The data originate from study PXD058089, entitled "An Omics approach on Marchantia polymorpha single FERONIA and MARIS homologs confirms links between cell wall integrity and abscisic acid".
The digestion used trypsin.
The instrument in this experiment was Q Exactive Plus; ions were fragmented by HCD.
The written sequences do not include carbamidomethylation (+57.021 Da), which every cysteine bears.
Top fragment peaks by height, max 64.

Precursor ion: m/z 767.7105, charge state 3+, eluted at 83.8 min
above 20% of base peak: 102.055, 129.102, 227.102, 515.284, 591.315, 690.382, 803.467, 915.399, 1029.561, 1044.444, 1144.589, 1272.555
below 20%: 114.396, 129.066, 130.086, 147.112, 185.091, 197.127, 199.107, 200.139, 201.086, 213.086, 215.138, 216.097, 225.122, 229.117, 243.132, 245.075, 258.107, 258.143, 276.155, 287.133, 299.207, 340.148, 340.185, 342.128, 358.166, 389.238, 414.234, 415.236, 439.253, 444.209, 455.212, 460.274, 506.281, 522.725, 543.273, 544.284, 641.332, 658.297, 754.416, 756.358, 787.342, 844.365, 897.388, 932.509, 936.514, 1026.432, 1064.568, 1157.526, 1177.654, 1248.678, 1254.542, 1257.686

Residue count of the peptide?
A total of 21 residues.

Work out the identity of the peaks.
147.112 → y1
276.155 → y2
389.238 → y3
460.274 → y4
591.315 → y5
690.382 → y6
803.467 → y7
932.509 → y8
1029.561 → y9
515.284 → y9^2+
1144.589 → y10
200.139 → b2
299.207 → b3
414.234 → b4
543.273 → b5
658.297 → b6
787.342 → b7
844.365 → b8
915.399 → b9
1044.444 → b10
522.725 → b10^2+
1157.526 → b11
1272.555 → b12
129.102 → y1-H2O
130.086 → y1-NH3
258.143 → y2-H2O
506.281 → y9-H2O^2+
199.107 → b4-NH3^2+
897.388 → b9-H2O
1026.432 → b10-H2O
1254.542 → b12-H2O
129.066 → int(GA)
185.091 → int(DP-CO)
201.086 → int(AE)
213.086 → int(DP)
215.138 → int(EL-CO)
225.122 → int(EL-H2O)
227.102 → int(PE)
229.117 → int(LD)
243.132 → int(EL)
245.075 → int(DE)
258.107 → int(EGA)
340.185 → int(PEL)
342.128 → int(DPE)
415.236 → int(LVMA)
439.253 → int(PELV)
455.212 → int(ELDP)
641.332 → int(PELVMA)
102.055 → Imm-E

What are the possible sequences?
AKVDEDEGAELDPELVMAIEK (confidence 0.99)
Probably mixed in: NTAALQGNITFSVAK (2+), giving b2 216.097, b3 287.133, y9 936.514, y10 1064.568, y11 1177.654